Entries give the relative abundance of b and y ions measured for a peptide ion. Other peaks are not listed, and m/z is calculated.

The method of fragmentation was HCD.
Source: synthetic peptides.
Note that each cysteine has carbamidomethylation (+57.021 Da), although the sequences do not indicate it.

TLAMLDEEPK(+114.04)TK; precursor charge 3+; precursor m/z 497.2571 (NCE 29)
147.113|0.04 <y1>
215.139|0.23 <b2>
248.160|0.08 <y2>
286.176|0.19 <b3>
294.179|0.32 <y4++>
417.217|0.07 <b4>
490.298|0.09 <y3>
537.277|0.06 <y8++>
587.351|1.00 <y4>
602.798|0.03 <y9++>
638.316|0.05 <y10++>
645.328|0.07 <b6>
716.394|0.10 <y5>
774.370|0.03 <b7>
845.436|0.11 <y6>
960.463|0.23 <y7>
1073.547|0.12 <y8>

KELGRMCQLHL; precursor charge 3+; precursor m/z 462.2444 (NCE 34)
132.102|0.37 <y1>
258.145|0.05 <b2>
269.161|1.00 <y2>
371.229|0.01 <b3>
382.245|0.07 <y3>
502.244|0.23 <b8++>
507.752|0.26 <y8++>
510.303|0.01 <y4>
558.786|0.20 <b9++>
564.294|0.53 <y9++>
627.316|0.07 <b10++>
628.816|0.74 <y10++>
670.334|0.03 <y5>
801.375|0.03 <y6>
1003.481|0.04 <b8>
1014.497|0.02 <y8>
1116.565|0.02 <b9>

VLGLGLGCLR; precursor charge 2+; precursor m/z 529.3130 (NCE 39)
175.119|0.13 <y1>
213.160|0.30 <b2>
270.181|0.31 <b3>
288.203|0.03 <y2>
448.234|0.03 <y3>
505.255|0.28 <y4>
618.339|0.13 <y5>
675.361|0.73 <y6>
788.445|0.12 <y7>
845.466|1.00 <y8>
958.550|0.11 <y9>

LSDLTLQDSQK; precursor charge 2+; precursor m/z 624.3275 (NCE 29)
147.113|0.11 <y1>
201.123|0.43 <b2>
275.171|0.04 <y2>
316.150|0.64 <b3>
362.203|0.19 <y3>
429.234|0.06 <b4>
466.756|0.02 <y8++>
477.230|0.22 <y4>
530.282|0.08 <b5>
605.289|0.32 <y5>
643.366|0.02 <b6>
718.373|0.58 <y6>
819.421|1.00 <y7>
932.505|0.31 <y8>
1047.532|0.62 <y9>
1134.564|0.47 <y10>

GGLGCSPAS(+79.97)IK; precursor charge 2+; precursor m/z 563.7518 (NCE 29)
147.113|0.28 <y1>
228.134|0.28 <b3>
260.197|0.11 <y2>
285.156|0.18 <b4>
421.678|0.05 <y7++>
427.195|0.09 <y3>
445.186|0.10 <b5>
506.730|0.11 <y9++>
595.285|0.45 <y5>
682.317|0.61 <y6>
842.348|0.10 <y7>
899.369|1.00 <y8>

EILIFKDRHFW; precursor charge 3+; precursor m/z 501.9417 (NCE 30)
205.097|0.17 <y1>
243.134|0.08 <b2>
323.166|0.02 <y4++>
352.166|0.16 <y2>
356.218|0.02 <b3>
444.727|0.15 <y6++>
489.224|0.02 <y3>
518.262|1.00 <y7++>
574.804|0.73 <y8++>
576.830|0.02 <b9++>
616.370|0.01 <b5>
631.346|0.81 <y9++>
645.326|0.06 <y4>
650.364|0.19 <b10++>
687.888|0.04 <y10++>
760.353|0.11 <y5>
888.448|0.10 <y6>
1035.516|0.12 <y7>

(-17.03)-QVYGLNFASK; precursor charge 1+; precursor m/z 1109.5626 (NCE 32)
147.113|0.09 <y1>
234.145|0.13 <y2>
305.182|0.26 <y3>
374.171|0.15 <b3>
431.193|0.91 <b4>
452.250|0.47 <y4>
544.277|0.61 <b5>
566.293|0.46 <y5>
658.320|0.44 <b6>
679.377|0.07 <y6>
736.399|0.19 <y7>
805.388|1.00 <b7>
876.425|0.07 <b8>
899.462|0.19 <y8>